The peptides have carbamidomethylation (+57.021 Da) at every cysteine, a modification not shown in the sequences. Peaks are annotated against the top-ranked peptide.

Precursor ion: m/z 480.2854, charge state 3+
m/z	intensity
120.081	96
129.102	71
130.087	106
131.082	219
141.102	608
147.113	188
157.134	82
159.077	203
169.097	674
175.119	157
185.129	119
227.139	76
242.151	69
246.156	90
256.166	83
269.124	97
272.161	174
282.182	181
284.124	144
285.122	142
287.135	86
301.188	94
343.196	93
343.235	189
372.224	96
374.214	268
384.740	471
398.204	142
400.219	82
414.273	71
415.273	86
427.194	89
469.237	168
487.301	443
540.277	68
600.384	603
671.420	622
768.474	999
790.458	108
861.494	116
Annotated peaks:
175.119,y1+ +R
246.156,y2+ +A
374.214,y3+ +Q
487.301,y4+ +L
600.384,y5+ +L
671.420,y6+ +A
768.474,y7+ +P
384.740,y7++
159.077,b2+ +SA
272.161,b3+ +I
343.196,b4+ +A
540.277,b7-H2O+
131.082,a2+
141.102,internal PA-CO
157.134,internal AI-CO
169.097,internal PA
185.129,internal AI
242.151,internal LQ
256.166,internal AIA
282.182,internal IPA
287.135,internal AASG
Putative peptide: SAIAASGIPALLQAR [confident]
Modifications: none | Formula: C63H111N19O19 | Theoretical neutral mass: 1437.8304 Da | Error: +2.8 ppm | Bond coverage: 10 of 14 | Neutral mass: 1437.834 Da | Peptide ends: one end was not made by the enzyme | Order not fixed by the main ion series: S1-A2, A5-I8

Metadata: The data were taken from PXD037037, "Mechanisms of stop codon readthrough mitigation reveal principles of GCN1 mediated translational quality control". Species in the dataset: Caenorhabditis elegans and Homo sapiens. Digestion: trypsin. Fragmentation was carried out by HCD, with Q Exactive HF as the instrument.